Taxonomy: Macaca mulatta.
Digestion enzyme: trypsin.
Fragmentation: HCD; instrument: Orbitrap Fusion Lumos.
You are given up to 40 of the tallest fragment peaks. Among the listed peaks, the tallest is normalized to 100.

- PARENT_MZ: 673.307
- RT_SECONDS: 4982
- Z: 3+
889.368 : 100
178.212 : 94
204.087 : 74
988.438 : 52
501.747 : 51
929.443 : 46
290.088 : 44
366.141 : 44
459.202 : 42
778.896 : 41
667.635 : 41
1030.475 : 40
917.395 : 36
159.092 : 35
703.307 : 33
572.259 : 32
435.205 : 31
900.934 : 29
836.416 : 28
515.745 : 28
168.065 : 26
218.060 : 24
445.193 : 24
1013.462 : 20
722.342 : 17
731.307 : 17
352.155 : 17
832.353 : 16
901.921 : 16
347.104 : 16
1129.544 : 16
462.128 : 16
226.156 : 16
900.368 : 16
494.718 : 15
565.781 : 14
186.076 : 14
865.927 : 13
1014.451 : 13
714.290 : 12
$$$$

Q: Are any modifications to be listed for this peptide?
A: Yep: carbamidomethylation on C1 and carbamidomethylation on C14.

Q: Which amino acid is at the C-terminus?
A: The residue is lysine (K).

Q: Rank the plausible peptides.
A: C[+57.0215]GEDLRWLVGEMHC[+57.0215]QK - 99%

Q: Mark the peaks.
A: 159.092: imm(W); 218.060: b2; 347.104: b3; 352.155: y5^2+; 435.205: y3; 445.193: y7^2+; 459.202: b7^2+; 462.128: b4; 494.718: y8^2+; 515.745: b8^2+; 572.259: y4; 667.635: p-NH3^3+; 703.307: y5; 714.290: b6-NH3; 722.342: y11^2+; 731.307: b6; 778.896: y12^2+; 832.353: y6; 836.416: y13^2+; 889.368: y7; 900.368: b7-NH3; 900.934: y14^2+; 917.395: b7; 929.443: y15^2+; 988.438: y8; 1013.462: b8-NH3; 1030.475: b8; 1129.544: b9